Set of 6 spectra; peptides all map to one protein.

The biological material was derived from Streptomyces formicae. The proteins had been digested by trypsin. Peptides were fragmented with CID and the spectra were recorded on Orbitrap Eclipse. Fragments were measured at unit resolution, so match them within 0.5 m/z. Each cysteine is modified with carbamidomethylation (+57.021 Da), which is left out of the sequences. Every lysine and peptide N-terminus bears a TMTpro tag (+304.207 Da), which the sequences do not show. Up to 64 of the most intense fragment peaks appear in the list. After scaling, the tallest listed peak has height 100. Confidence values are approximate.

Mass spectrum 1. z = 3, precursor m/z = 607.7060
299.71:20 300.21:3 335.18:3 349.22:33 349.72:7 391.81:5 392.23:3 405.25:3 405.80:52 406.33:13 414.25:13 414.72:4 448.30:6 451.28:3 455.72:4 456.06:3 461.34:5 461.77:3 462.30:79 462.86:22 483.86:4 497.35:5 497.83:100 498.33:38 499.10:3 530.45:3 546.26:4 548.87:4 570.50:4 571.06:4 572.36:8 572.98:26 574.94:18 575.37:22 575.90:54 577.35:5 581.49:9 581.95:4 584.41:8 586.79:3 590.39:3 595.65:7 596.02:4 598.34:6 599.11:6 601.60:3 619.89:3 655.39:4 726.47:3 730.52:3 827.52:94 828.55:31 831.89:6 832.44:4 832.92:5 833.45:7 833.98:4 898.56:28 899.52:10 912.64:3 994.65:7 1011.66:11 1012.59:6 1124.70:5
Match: GVHVLLAPTVNLQR
Probability: 99%
Peak assignments: 530.45: y4, 827.52: y7, 414.25: y7++, 898.56: y8, 1011.66: y9, 1124.70: y10, 461.34: b2, 598.34: b3, 299.71: b3++, 349.22: b4++, 405.80: b5++, 462.30: b6++, 994.65: b7, 497.83: b7++, 570.50: a3, 828.55: y7 isotope, 899.52: y8 isotope, 1012.59: y9 isotope

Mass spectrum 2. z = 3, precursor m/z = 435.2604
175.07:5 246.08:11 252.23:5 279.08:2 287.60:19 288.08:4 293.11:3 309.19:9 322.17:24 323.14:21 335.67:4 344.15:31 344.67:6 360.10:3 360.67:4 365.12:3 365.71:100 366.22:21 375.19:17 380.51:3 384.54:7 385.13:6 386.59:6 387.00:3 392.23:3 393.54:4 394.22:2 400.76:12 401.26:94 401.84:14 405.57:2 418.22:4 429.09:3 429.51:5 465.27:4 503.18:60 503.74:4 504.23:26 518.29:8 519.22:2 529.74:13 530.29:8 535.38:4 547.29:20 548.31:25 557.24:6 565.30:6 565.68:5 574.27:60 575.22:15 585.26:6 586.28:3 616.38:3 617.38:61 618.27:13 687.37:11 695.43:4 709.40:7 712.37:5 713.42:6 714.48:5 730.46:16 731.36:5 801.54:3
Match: AGALLAQEAR
Probability: 99%
Peak assignments: 175.07: y1, 246.08: y2, 375.19: y3, 503.18: y4, 574.27: y5, 287.60: y5++, 687.37: y6, 344.15: y6++, 400.76: y7++, 617.38: b4, 309.19: b4++, 730.46: b5, 365.71: b5++, 801.54: b6, 529.74: b8++, 565.30: b9++, 575.22: y5 isotope, 618.27: b4 isotope, 731.36: b5 isotope

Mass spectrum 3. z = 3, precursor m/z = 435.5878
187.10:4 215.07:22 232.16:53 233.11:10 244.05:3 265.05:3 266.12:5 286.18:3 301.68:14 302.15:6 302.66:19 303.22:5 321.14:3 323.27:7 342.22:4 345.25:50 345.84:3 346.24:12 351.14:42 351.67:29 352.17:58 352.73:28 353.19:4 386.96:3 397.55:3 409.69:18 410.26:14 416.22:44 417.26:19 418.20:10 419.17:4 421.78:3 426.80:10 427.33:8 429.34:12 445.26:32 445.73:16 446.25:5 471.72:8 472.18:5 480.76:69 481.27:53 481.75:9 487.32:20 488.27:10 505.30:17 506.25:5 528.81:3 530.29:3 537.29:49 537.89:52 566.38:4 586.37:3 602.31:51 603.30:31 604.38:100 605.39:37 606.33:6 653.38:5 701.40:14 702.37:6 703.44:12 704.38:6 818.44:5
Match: EAVVDAALGR
Probability: 99%
Peak assignments: 232.16: y2, 345.25: y3, 416.22: y4, 487.32: y5, 602.31: y6, 301.68: y6++, 701.40: y7, 351.14: y7++, 505.30: b2, 604.38: b3, 302.66: b3++, 703.44: b4, 818.44: b5, 409.69: b5++, 445.26: b6++, 480.76: b7++, 537.29: b8++, 215.07: y2-NH3, 427.33: y9-H2O++, 586.37: b3-H2O, 506.25: b2 isotope, 605.39: b3 isotope, 702.37: y7 isotope, 704.38: b4 isotope

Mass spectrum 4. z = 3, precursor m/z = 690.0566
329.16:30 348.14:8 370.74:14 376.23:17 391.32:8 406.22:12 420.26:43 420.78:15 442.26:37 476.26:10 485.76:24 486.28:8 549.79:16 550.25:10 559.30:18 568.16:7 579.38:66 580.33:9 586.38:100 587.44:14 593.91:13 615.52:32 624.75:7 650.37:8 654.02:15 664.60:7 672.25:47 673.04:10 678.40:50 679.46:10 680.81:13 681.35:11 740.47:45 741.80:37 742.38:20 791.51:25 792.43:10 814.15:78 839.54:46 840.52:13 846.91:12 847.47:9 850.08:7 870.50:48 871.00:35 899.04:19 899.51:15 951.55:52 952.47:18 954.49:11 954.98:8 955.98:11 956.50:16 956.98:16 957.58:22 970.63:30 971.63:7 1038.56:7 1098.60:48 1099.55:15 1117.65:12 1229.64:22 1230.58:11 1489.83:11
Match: APLPGVMFCLVHLGPR
Probability: 99%
Peak assignments: 329.16: y3, 442.26: y4, 579.38: y5, 678.40: y6, 791.51: y7, 951.55: y8, 476.26: y8++, 1098.60: y9, 549.79: y9++, 1229.64: y10, 615.52: y10++, 741.80: y13++, 846.91: y15++, 376.23: b1, 586.38: b3, 740.47: b5, 370.74: b5++, 839.54: b6, 420.26: b6++, 970.63: b7, 485.76: b7++, 1117.65: b8, 559.30: b8++, 1489.83: b11, 814.15: b12++, 870.50: b13++, 899.04: b14++, 348.14: a1, 580.33: y5 isotope, 587.44: b3 isotope, 679.46: y6 isotope, 792.43: y7 isotope, 840.52: b6 isotope, 952.47: y8 isotope, 971.63: b7 isotope, 1099.55: y9 isotope, 1230.58: y10 isotope

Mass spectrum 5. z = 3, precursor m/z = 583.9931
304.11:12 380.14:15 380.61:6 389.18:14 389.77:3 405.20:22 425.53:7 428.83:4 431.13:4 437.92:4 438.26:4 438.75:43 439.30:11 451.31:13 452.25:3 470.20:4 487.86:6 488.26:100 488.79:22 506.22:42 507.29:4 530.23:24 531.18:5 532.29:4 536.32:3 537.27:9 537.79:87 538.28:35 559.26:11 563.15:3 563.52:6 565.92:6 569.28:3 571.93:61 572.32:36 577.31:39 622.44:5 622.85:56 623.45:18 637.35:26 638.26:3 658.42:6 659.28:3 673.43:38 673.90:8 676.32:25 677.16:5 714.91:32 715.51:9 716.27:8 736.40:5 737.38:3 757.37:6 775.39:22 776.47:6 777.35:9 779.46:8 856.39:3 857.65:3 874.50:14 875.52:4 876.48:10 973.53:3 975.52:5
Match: NADTAVVVVATTER
Probability: 99%
Peak assignments: 304.11: y2, 405.20: y3, 506.22: y4, 577.31: y5, 676.32: y6, 775.39: y7, 874.50: y8, 437.92: y8++, 973.53: y9, 777.35: b5, 389.18: b5++, 876.48: b6, 438.75: b6++, 975.52: b7, 488.26: b7++, 537.79: b8++, 622.85: b10++, 673.43: b11++, 559.26: y5-H2O, 757.37: y7-H2O, 714.91: b12-H2O++, 507.29: y4 isotope, 677.16: y6 isotope, 776.47: y7 isotope, 875.52: y8 isotope

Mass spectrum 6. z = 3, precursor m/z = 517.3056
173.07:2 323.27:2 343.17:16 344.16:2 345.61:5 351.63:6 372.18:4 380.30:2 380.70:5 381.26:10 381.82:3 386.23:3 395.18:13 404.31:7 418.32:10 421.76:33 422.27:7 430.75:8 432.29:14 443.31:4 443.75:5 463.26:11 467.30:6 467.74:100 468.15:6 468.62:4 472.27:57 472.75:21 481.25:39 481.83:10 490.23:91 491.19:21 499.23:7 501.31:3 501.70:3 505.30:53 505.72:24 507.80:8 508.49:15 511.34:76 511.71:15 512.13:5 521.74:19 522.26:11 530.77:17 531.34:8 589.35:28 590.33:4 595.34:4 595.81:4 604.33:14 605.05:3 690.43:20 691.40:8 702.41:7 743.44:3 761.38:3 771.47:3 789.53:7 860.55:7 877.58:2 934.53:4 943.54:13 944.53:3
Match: ILGGGSATVFPAR
Probability: 99%
Peak assignments: 343.17: y3, 490.23: y4, 589.35: y5, 690.43: y6, 345.61: y6++, 761.38: y7, 381.26: y7++, 418.32: b1, 531.34: b2, 702.41: b5, 789.53: b6, 395.18: b6++, 860.55: b7, 430.75: b7++, 481.25: b8++, 530.77: b9++, 604.33: b10++, 771.47: b6-H2O, 421.76: b7-H2O++, 943.54: b8-H2O, 521.74: b9-H2O++, 472.27: y4-H2O or b8-H2O++, 511.34: parent-H2O+++, 491.19: y4 isotope, 590.33: y5 isotope, 691.40: y6 isotope, 944.53: b8-H2O isotope

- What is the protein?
  Beta-glucosidase (KY5_2472c, A0A291Q6S7).

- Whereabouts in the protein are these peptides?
  EAVVDAALGR (17-26), AGALLAQEAR (96-105), GVHVLLAPTVNLQR (108-121), ILGGGSATVFPAR (358-370), APLPGVMFCLVHLGPR (531-546), NADTAVVVVATTER (562-575).

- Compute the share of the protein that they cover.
  Residue count: 77 covered of 817 total (9%).